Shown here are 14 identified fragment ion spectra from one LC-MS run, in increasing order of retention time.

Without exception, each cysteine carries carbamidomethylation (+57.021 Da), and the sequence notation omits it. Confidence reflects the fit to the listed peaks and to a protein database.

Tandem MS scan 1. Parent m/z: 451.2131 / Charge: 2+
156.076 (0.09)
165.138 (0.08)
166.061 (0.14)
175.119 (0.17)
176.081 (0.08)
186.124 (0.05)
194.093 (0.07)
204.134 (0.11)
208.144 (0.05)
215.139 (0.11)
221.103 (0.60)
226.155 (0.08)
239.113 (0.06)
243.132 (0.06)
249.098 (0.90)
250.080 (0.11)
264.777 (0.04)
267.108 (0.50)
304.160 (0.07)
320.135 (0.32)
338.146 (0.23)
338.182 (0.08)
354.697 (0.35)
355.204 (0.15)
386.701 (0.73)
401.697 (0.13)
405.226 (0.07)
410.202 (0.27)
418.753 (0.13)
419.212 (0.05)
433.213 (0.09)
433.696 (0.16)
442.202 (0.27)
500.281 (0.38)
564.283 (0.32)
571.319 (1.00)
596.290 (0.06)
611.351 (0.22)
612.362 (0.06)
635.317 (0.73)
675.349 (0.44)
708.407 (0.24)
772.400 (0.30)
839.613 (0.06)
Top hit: EHALM[+15.9949]ER (0.95)
Mods: oxidation on M5; Precursor neutral mass: 900.412 Da; Order taken from the database: E1-H2, L4-M5
Fragment ions: y1 175.119, a2 239.113, b2-H2O 249.098, b2 267.108, y2 304.160, b3-H2O 320.135, b3 338.146, prec-CH4SO²⁺ 419.212, y4-CH4SO 500.281, y4 564.283, y5-CH4SO 571.319, y5 635.317

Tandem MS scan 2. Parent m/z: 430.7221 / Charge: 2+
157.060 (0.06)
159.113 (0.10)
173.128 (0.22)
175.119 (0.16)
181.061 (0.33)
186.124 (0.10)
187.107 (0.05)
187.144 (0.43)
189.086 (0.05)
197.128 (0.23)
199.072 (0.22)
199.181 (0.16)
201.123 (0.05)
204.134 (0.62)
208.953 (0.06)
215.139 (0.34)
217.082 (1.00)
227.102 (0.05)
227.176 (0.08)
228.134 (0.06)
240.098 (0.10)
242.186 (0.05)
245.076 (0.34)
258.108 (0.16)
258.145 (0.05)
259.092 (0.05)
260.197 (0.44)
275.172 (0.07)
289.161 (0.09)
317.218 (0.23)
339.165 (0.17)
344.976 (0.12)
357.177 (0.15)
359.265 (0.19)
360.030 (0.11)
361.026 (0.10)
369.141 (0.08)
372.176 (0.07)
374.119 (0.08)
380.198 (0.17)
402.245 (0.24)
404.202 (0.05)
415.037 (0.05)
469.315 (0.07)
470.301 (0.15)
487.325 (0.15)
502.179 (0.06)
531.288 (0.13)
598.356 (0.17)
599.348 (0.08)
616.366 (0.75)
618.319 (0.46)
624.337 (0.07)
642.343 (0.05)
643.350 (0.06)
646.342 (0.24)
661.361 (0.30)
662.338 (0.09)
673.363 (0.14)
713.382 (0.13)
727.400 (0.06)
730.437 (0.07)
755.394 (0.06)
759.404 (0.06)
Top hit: DEEQVLK (0.95)
Mods: none; Precursor neutral mass: 859.430 Da; Order taken from the database: D1-E2, L6-K7
Fragment ions: a2 217.082, y2-H2O 242.186, b2 245.076, y2 260.197, int. EQV-H2O 339.165, int. EQV 357.177, y3 359.265, b3 374.119, y4-H2O 469.315, y4-NH3 470.301, y4 487.325, b4 502.179, y5-H2O 598.356, y5 616.366, y6-H2O 727.400

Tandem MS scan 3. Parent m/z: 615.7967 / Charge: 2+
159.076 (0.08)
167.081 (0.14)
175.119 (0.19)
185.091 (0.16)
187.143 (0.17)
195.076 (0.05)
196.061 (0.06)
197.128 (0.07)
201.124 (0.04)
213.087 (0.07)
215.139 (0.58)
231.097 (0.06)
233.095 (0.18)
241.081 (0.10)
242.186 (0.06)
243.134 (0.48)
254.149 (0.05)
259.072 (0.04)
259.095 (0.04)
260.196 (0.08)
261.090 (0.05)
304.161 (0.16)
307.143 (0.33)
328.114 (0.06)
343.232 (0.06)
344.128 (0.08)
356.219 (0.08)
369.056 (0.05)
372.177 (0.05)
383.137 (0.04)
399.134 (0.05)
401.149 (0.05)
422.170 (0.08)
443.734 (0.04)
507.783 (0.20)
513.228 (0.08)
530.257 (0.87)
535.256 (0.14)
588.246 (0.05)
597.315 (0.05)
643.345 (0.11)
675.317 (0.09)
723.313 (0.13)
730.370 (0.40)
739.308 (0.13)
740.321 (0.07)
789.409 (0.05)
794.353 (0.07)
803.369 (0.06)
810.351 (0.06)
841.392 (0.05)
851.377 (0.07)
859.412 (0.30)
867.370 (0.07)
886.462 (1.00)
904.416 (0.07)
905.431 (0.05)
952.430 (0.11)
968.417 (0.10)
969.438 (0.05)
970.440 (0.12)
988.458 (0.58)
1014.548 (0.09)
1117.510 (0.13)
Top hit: LEEESIPEER (0.99)
Mods: none; Precursor neutral mass: 1229.579 Da; Order taken from the database: P7-E8
Fragment ions: y1 175.119, int. SI 201.124, a2 215.139, int. EE-CO 231.097, int. EE-H2O 241.081, b2 243.134, int. EE 259.095, y2 304.161, b3 372.177, y4-NH3 513.228, y4 530.257, b5 588.246, y5 643.345, y6 730.370, y7-H2O 841.392, y7 859.412, y8-H2O 970.440, y8 988.458, y9 1117.510

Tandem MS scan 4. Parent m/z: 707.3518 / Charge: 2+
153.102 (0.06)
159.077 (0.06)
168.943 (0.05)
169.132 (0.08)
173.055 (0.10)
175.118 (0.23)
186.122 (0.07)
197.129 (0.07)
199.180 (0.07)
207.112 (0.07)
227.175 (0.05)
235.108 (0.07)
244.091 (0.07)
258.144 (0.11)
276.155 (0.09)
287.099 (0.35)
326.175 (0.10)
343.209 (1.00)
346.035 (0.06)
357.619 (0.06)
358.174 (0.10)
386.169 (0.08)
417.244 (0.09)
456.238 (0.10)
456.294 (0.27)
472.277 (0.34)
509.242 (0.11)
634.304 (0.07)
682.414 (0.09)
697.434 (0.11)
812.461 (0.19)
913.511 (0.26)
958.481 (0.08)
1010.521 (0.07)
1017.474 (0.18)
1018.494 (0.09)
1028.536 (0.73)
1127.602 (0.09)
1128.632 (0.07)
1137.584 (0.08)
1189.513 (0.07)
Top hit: GDNVDTDQIIPAR (0.99)
Mods: none; Precursor neutral mass: 1412.689 Da; Order taken from the database: G1-D2, Q8-I9, P11-A12
Fragment ions: b2 173.055, y1 175.118, int. II-CO 199.180, int. II 227.175, int. DQ 244.091, b3 287.099, y3 343.209, a4 358.174, b4 386.169, y4 456.294, y6 697.434, y7 812.461, y8 913.511, y9-H2O 1010.521, y9 1028.536, y10 1127.602

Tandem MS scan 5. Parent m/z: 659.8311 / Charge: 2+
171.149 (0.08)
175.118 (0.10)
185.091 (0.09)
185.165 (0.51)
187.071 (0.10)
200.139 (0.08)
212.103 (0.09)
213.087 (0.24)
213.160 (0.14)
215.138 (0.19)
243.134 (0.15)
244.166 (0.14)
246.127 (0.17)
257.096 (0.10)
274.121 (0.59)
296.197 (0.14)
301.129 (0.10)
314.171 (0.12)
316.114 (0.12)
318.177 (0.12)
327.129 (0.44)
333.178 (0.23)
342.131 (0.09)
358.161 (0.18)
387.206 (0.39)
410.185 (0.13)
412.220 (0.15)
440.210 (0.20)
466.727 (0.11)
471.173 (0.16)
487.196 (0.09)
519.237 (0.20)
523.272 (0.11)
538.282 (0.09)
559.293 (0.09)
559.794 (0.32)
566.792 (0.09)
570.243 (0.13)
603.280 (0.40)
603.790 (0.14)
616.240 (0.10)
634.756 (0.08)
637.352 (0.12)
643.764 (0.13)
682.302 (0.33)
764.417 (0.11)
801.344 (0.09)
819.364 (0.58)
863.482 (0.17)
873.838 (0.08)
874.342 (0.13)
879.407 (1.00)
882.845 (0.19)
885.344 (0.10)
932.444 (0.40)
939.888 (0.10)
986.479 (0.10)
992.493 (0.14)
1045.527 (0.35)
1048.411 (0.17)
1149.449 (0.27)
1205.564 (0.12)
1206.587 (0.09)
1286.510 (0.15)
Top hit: ICLLHYADGEK (0.90)
Mods: only the fixed ones; Precursor neutral mass: 1317.648 Da; Order taken from the database: A7-D8, G9-K11
Fragment ions: a2 246.127, b2 274.121, y3 333.178, b3 387.206, y7²⁺ 410.185, y8²⁺ 466.727, int. HYAD 487.196, y5 519.237, y9²⁺ 523.272, y10²⁺ 603.280, b5 637.352, y6 682.302, y7-H2O 801.344, y7 819.364, y8 932.444, b8 986.479, y9 1045.527, y10 1205.564

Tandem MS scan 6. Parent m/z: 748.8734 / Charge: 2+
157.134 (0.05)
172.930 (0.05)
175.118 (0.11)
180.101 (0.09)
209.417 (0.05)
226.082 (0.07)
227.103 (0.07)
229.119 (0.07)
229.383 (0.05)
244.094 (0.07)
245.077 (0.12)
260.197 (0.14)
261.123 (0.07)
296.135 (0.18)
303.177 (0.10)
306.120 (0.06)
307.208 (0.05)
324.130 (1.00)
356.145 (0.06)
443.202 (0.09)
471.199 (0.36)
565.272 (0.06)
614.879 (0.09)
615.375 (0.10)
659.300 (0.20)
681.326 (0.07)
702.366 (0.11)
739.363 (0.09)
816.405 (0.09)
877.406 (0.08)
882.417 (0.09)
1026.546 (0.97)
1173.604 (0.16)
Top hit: [+27.9949]-GTHFPINSPEELK (0.85)
Mods: formylation on the N-terminus; Precursor neutral mass: 1495.732 Da; Order taken from the database: G1-H3, P5-I6, P9-E11, L12-K13
Fragment ions: int. PE 227.103, y2 260.197, a3 296.135, b3-H2O 306.120, b3 324.130, int. PEE 356.145, a4 443.202, b4 471.199, y6 702.366, y7 816.405, b8 882.417, y9 1026.546, y10 1173.604

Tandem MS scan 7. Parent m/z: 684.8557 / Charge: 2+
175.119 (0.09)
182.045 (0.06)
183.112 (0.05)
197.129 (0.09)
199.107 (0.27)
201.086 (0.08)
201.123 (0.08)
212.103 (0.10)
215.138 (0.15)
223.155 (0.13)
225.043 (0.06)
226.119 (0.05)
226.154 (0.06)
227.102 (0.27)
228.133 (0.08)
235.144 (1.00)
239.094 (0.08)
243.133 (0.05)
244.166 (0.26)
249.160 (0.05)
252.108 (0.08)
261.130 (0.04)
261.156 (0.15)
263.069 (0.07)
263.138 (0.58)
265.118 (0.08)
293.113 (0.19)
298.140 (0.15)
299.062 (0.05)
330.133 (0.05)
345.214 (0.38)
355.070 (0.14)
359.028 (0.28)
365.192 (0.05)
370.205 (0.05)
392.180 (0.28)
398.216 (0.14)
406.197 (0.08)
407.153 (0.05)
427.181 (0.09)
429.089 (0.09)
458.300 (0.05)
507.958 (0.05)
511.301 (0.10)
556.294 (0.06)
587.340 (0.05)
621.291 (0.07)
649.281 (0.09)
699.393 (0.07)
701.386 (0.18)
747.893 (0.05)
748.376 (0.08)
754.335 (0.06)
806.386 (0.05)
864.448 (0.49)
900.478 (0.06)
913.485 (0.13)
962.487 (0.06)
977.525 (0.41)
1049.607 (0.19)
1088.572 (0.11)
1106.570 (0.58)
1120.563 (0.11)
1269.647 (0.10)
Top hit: VYEIYNEITPK (0.99)
Mods: none; Precursor neutral mass: 1367.697 Da; Order taken from the database: P10-K11
Fragment ions: int. IT-H2O 197.129, int. TP 199.107, int. IT 215.138, y2-H2O 226.154, a2 235.144, int. EI 243.133, y2 244.166, b2 263.138, int. YE-CO 265.118, int. YE 293.113, y3 345.214, b3 392.180, int. YEI 406.197, int. YNE 407.153, y4 458.300, y5 587.340, y6 701.386, y7 864.448, y8 977.525, y9-H2O 1088.572, y9 1106.570, y10 1269.647

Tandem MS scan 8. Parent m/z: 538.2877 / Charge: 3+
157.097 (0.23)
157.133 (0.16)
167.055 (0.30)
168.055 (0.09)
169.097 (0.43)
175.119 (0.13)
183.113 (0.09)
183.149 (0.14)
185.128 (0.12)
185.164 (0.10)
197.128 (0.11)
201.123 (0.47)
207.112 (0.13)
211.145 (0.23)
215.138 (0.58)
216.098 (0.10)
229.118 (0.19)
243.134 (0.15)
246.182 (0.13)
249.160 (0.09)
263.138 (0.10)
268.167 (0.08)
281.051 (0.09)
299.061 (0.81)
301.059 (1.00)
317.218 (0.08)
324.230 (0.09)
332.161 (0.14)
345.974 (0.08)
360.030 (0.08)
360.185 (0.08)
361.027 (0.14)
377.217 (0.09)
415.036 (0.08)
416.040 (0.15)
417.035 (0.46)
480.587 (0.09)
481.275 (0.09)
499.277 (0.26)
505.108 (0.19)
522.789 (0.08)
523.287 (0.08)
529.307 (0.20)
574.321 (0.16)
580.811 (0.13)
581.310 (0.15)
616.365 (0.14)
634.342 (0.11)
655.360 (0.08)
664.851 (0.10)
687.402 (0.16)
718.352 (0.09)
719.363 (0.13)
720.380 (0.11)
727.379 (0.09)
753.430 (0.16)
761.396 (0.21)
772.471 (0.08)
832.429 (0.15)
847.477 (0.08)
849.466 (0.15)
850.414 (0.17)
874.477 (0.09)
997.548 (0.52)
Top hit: GVQPAYPFHGIEGLK (0.99)
Mods: none; Precursor neutral mass: 1611.841 Da; Order taken from the database: G1-V2, P4-A5, P7-F8, G10-E12, G13-K15
Fragment ions: b2 157.097, y3 317.218, y7²⁺ 377.217, y9²⁺ 499.277, y10²⁺ 580.811, y10²⁺ isotope 581.310, y6 616.365, y12²⁺ 664.851, y13-NH3²⁺ 720.380, y7 753.430, y9 997.548

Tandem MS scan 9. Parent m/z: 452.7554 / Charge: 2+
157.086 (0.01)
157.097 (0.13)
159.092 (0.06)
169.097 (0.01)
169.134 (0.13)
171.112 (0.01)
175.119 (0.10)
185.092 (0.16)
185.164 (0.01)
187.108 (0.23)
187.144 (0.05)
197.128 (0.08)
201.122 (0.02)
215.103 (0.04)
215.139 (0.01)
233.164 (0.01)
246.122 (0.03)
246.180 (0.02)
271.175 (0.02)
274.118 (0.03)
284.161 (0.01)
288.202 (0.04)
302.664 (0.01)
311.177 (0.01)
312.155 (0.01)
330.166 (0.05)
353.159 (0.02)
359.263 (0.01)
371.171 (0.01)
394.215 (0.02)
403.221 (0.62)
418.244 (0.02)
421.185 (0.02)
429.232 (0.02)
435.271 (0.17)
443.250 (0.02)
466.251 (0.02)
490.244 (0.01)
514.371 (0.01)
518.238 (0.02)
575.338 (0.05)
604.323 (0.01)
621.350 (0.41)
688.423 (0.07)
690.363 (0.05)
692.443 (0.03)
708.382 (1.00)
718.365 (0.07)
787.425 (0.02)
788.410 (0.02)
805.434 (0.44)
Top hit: VPSWFLR (0.99)
Mods: none; Precursor neutral mass: 903.496 Da; Order taken from the database: none
Fragment ions: int. PS-CO 157.097, immonium W 159.092, a2 169.134, y1 175.119, int. PS 185.092, b2 197.128, int. SW-CO 246.122, y2-NH3 271.175, int. SW 274.118, b3 284.161, y2 288.202, y4-NH3²⁺ 302.664, y4²⁺ 311.177, int. PSW-H2O 353.159, int. PSW 371.171, y6-H2O²⁺ 394.215, y6²⁺ 403.221, y3-NH3 418.244, int. SWF 421.185, y3 435.271, int. PSWF 518.238, y4-NH3 604.323, y4 621.350, y5 708.382, y6-H2O 787.425, y6-NH3 788.410, y6 805.434

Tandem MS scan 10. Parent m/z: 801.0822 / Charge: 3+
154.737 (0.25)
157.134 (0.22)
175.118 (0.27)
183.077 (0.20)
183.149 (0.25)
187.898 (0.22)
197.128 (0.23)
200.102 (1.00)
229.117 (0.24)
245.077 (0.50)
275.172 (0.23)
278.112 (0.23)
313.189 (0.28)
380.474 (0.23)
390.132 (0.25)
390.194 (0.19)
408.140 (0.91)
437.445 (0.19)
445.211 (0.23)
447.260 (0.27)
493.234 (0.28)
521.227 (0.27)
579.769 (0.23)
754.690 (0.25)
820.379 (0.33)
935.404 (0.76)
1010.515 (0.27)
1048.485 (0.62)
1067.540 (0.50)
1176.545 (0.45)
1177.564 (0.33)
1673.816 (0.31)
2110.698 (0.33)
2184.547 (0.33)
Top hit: AQITWKPISTVQIN[+0.9840]DEETAQK (0.90)
Mods: deamidation on N14; Precursor neutral mass: 2400.225 Da; Order taken from the database: A1-Q2, T4-K6, P7-V11, D15-E17, T18-A19, Q20-K21
Fragment ions: b2-NH3 183.077, b2 200.102, int. DE 245.077, y2 275.172, b3 313.189, y4 447.260, y10-H2O²⁺ 579.769, y7 820.379, y8 935.404, y9 1048.485, y10 1176.545, y15 1673.816

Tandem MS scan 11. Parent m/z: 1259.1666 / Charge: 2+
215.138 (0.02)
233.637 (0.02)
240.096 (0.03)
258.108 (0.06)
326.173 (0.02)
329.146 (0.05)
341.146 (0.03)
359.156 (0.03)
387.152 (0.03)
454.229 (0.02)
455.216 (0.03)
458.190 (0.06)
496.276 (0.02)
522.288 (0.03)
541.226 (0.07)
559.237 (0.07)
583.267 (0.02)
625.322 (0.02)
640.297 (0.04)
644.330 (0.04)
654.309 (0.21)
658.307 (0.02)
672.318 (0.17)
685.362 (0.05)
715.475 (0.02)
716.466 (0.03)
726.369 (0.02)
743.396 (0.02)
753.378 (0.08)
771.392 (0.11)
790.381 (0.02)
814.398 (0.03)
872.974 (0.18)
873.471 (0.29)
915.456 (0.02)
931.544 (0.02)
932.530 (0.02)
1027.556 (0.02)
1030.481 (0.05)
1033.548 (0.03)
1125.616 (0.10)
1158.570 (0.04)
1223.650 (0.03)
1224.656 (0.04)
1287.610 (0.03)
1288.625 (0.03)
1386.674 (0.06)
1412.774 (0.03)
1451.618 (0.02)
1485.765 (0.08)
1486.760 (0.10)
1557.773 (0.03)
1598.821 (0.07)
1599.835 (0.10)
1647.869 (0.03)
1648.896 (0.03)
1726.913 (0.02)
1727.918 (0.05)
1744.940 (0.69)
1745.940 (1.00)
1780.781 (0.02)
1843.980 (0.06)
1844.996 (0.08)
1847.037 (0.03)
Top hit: AEQETLVPPVEVYETDKEVVIK picked at isotope +2 (0.90)
Mods: none; Precursor neutral mass: 2516.319 Da (M+2 peak); Order taken from the database: A1-Q3, P9-V12, Y13-E14, T15-D16, K17-K22
Fragment ions: int. PVE 326.173, b3 329.146, int. QET-H2O 341.146, int. QET 359.156, int. EQE 387.152, b4 458.190, b5-H2O 541.226, b5 559.237, a6 644.330, b6-H2O 654.309, b6 672.318, y6 715.475, a7 743.396, b7-H2O 753.378, b7 771.392, y15²⁺ 872.974, y15²⁺ isotope 873.471, y8 931.544, y10 1223.650, y10 isotope 1224.656, y14 1647.869, y15-H2O 1726.913, y15-NH3 1727.918, y15 1744.940, y15 isotope 1745.940, y16 1843.980, y16 isotope 1844.996

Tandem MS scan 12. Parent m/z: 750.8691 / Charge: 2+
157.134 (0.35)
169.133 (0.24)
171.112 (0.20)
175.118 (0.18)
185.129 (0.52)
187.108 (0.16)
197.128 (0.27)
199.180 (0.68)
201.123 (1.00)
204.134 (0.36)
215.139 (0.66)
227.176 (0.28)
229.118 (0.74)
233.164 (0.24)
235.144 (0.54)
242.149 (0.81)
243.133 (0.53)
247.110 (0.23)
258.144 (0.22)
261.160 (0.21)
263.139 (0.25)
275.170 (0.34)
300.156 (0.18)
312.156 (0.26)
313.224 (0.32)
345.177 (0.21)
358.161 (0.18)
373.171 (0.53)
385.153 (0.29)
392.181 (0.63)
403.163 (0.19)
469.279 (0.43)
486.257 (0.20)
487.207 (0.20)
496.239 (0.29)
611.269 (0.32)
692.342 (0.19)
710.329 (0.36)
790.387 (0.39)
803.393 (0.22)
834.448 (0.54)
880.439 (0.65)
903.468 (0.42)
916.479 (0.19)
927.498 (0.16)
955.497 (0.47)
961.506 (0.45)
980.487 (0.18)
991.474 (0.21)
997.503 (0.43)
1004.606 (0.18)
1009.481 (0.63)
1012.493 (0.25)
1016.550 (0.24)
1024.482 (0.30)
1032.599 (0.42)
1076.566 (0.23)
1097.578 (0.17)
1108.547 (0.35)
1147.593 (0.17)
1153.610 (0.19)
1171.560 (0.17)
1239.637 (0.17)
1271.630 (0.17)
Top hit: DIYVEGIVDYEGK picked at isotope +1 (0.99)
Mods: none; Precursor neutral mass: 1499.724 Da (M+1 peak); Order taken from the database: D1-I2, G6-I7, Y10-E11, G12-K13
Fragment ions: y2-NH3 187.108, a2 201.123, y2 204.134, b2 229.118, int. EGI 300.156, b3 392.181, y4 496.239, y5 611.269, y6 710.329, b7 790.387, y8 880.439, y9-H2O 991.474, y9 1009.481, y10 1108.547

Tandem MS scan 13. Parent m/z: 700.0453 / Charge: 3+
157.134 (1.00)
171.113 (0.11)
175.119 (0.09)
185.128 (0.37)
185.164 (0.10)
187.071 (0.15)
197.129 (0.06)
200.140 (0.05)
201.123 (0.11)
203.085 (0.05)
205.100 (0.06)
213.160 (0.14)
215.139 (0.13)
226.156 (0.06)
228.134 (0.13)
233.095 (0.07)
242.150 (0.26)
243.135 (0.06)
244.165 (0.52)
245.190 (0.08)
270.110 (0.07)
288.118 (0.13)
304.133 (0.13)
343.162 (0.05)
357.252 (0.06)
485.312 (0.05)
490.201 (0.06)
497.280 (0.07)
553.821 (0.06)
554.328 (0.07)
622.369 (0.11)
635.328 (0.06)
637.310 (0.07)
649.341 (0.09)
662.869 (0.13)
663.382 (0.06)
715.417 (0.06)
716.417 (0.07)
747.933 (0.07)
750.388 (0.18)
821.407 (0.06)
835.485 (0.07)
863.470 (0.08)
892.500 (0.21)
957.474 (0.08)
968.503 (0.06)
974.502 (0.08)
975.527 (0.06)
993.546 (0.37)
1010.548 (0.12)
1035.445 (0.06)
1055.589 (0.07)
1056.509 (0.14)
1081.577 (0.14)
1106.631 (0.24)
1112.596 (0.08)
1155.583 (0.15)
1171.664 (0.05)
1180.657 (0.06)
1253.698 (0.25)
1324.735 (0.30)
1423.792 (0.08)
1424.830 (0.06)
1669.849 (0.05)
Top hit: ALGETMAVAFLTGNVHQIPK picked at isotope +1 (0.99)
Mods: none; Precursor neutral mass: 2097.114 Da (M+1 peak); Order taken from the database: A1-L2, E4-M6, N14-V15, P19-K20
Fragment ions: a2 157.134, int. LG 171.113, b2 185.128, int. GE 187.071, int. LT-H2O 197.129, int. MA 203.085, int. TM-CO 205.100, int. LT 215.139, y2-H2O 226.156, int. TM 233.095, b3 242.150, y2 244.165, int. GET-H2O 270.110, int. GET 288.118, int. TMA 304.133, y3 357.252, y4 485.312, y9²⁺ 497.280, y10²⁺ 553.821, y10²⁺ isotope 554.328, y5 622.369, y12²⁺ 662.869, y14²⁺ 747.933, y7 835.485, y8 892.500, y9-H2O 975.527, y9 993.546, y10 1106.631, y11 1253.698, y12 1324.735, y13 1423.792

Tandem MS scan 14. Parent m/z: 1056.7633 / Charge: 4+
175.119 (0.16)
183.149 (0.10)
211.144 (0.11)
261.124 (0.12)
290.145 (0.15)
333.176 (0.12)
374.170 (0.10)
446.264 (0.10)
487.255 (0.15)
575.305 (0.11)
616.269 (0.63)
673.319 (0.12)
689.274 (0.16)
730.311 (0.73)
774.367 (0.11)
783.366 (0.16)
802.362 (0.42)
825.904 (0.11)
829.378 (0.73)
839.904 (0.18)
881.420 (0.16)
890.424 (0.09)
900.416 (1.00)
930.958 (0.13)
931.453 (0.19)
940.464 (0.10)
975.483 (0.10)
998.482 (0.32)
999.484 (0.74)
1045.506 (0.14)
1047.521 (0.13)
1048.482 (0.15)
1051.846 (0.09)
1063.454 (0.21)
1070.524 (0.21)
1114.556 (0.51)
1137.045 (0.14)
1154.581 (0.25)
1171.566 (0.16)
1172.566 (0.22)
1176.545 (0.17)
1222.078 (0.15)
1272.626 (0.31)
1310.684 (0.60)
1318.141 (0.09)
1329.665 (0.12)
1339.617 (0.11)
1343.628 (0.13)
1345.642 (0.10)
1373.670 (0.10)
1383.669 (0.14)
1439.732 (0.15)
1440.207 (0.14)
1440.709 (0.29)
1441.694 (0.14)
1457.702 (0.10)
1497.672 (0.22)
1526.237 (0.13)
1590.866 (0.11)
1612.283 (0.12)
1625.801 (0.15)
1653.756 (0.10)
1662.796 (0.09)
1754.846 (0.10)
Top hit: YPIVDENGKDTGEFITVATTRPETMLGDTAVAVNPNDDR picked at isotope +2 (0.99)
Mods: none; Precursor neutral mass: 4223.024 Da (M+2 peak); Order taken from the database: Y1-P2, I3-F14, T19-R21, P22-T24, G27-D28, P35-D37
Fragment ions: y1 175.119, int. PI-CO 183.149, int. PI 211.144, b2 261.124, y2 290.145, y5 616.269, y6 730.311, b14²⁺ 783.366, y7 829.378, b15²⁺ 839.904, b16-H2O²⁺ 881.420, b16²⁺ 890.424, y8 900.416, b17-H2O²⁺ 930.958, b17-NH3²⁺ 931.453, b18²⁺ 975.483, b9-H2O 998.482, y9 999.484, y10 1070.524, y21²⁺ 1137.045, b21²⁺ 1154.581, y11 1171.566, y22²⁺ 1172.566, y24²⁺ 1272.626, b24²⁺ 1318.141, y13 1343.628, b25²⁺ 1383.669, b26²⁺ 1440.207, b26²⁺ isotope 1440.709, b28²⁺ 1526.237, b30²⁺ 1612.283

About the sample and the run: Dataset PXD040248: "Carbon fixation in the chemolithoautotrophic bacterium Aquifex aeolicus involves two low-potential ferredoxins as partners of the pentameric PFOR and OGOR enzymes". Species of origin: Aquifex aeolicus. Sample conditions: strain: VF5; material: cells; medium: SME mineral medium with thiosulfate under H2/CO2; time: late exponential phase; extract: total protein extract (5% SDS), S-Trap digestion. Proteolytic enzyme: trypsin. Instrument used: Q Exactive. Fragmentation used: HCD.